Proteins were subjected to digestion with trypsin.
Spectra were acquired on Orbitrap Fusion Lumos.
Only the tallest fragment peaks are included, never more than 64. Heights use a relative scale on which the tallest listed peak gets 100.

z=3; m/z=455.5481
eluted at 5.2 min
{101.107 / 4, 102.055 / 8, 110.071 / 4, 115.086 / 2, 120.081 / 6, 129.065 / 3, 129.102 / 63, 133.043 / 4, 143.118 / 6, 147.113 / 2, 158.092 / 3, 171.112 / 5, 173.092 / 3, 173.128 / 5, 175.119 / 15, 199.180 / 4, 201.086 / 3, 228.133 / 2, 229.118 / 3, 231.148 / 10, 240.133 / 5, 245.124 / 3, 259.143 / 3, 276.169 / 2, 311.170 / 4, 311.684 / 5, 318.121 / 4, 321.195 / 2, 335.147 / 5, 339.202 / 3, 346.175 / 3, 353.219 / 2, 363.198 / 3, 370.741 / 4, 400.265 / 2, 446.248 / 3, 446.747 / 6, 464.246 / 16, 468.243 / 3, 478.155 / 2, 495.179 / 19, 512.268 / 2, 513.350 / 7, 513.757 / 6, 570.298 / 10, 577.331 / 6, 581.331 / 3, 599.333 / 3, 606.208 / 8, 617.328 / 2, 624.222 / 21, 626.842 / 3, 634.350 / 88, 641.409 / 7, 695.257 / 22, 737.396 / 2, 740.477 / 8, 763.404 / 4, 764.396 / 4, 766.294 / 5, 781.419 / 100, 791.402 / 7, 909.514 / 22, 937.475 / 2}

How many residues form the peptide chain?
11 residues in total.

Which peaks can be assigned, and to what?
immonium K (101.107); a1 (102.055); immonium C(cam) (133.043); y1-NH3 (158.092); y1 (175.119); b2-H2O (240.133); y2-NH3 (318.121); y2 (335.147); b3-H2O (339.202); b4-H2O (468.243); y3-NH3 (478.155); y3 (495.179); b5-H2O (581.331); b5 (599.333); y4-H2O (606.208); y4 (624.222); y5 (695.257); y6 (766.294)

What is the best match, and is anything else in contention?
EKVELAAEC[Carbamidomethyl]C[Carbamidomethyl]R
P(correct): 0.99
Other candidates: none close

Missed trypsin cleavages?
1 missed, following K2.

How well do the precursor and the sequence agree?
Expected m/z 455.5481; deviation 0.0 ppm.

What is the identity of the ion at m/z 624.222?
The annotation at m/z 624.222 is y4, which stands for the last 4 residues (ECCR), charge 1+.

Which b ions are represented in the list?
b5.